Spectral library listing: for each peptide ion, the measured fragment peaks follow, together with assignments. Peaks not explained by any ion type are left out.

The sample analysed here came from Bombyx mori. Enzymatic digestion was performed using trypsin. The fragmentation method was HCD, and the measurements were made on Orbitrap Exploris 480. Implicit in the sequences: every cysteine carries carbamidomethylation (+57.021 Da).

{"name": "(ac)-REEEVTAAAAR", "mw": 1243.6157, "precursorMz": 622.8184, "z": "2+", "mass_to_charge": [158.093,175.120,199.119,229.131,300.167,420.198,457.202,459.271,464.722,560.317,613.818,659.388,788.430,857.400,917.470,928.439,971.483,981.477,999.483,1042.519,1046.513,1070.513], "relInt": [0.23,1.00,0.09,0.19,0.14,0.15,0.09,0.12,0.11,0.31,0.47,0.33,0.33,0.19,0.33,0.25,0.12,0.31,0.23,0.21,0.43,0.23], "ion": ["y1-NH3","y1","b1","y2-NH3","a2","b7-H2O²⁺","b3","y5","b8²⁺","y6","precursor-H2O²⁺","y7","y8","b7","y9","b8","a9","b9-H2O","b9","a10","y10","b10"]}
Confidence in the match: strong

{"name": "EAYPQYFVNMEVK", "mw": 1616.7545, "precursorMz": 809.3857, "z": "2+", "mass_to_charge": [173.092,183.077,198.124,201.087,226.119,228.171,233.129,246.092,246.182,261.093,261.126,346.139,357.215,361.188,364.152,375.135,375.228,389.183,474.205,506.268,524.253,536.252,570.283,571.256,579.290,603.283,619.299,620.309,627.814,635.320,709.346,719.381,866.446,1029.510,1140.549,1157.566,1237.596,1254.620], "relInt": [0.27,0.22,0.22,0.54,1.00,0.04,0.04,0.07,0.23,0.03,0.04,0.05,0.07,0.13,0.06,0.10,0.10,0.36,0.09,0.11,0.04,0.19,0.11,0.04,0.04,0.05,0.17,0.34,0.43,0.14,0.06,0.26,0.47,0.92,0.21,0.26,0.04,0.64], "ion": ["a2","b2-H2O","PQ-CO internal","b2","PQ internal","y2-H2O","YP-CO internal","NM internal","y2","ME internal","YP internal","b3-H2O","y3-H2O","FVN internal","b3","NME internal","y3","YPQ internal","VNME internal","y4","YFVN internal","PQYF internal","y9-H2O²⁺","b5-H2O","y9²⁺","y5-NH3","y10-NH3²⁺","y5","y10²⁺","PQYFV internal","y11²⁺","y6","y7","y8","y9-NH3","y9","y10-NH3","y10"]}
Confidence in the match: very strong